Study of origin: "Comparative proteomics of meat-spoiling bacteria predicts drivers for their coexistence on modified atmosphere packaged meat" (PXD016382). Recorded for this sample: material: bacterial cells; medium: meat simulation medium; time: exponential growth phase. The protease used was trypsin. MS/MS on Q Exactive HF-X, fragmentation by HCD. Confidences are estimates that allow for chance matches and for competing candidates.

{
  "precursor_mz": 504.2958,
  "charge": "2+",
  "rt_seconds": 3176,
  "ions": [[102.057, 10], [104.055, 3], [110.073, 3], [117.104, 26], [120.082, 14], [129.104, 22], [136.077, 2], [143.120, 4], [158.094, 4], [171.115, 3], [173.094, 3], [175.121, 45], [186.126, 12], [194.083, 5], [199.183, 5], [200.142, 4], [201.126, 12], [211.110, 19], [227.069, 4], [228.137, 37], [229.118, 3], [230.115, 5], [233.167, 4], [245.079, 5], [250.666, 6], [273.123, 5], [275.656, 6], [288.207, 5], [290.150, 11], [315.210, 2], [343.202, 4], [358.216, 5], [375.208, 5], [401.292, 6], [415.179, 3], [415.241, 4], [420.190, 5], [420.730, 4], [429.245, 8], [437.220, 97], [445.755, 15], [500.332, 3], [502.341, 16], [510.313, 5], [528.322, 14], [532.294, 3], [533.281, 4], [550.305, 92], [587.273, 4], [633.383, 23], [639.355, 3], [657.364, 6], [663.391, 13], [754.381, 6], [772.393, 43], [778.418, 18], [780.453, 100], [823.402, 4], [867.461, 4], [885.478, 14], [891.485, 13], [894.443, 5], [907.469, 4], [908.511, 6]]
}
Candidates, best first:
1. VQFMTIIR, 99%
PTMs: none
Calculated monoisotopic mass: 1006.5634 Da
Error: +13.6 ppm
Matched intensity: 37%
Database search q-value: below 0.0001
Neutral mass: 1006.577 Da
Order taken from the database: none
Explained peaks:
* 780.453 = y6
* 175.121 = y1
* 228.137 = b2
* 633.383 = y5
* 211.110 = b2-NH3
* 502.341 = y4
* 445.755 = y7-H2O++
* 120.082 = F immonium
* 891.485 = y7-NH3
* 908.511 = y7
* 401.292 = y3
* 288.207 = y2
* 375.208 = b3
* 200.142 = a2
* 158.094 = y1-NH3
* 104.055 = M immonium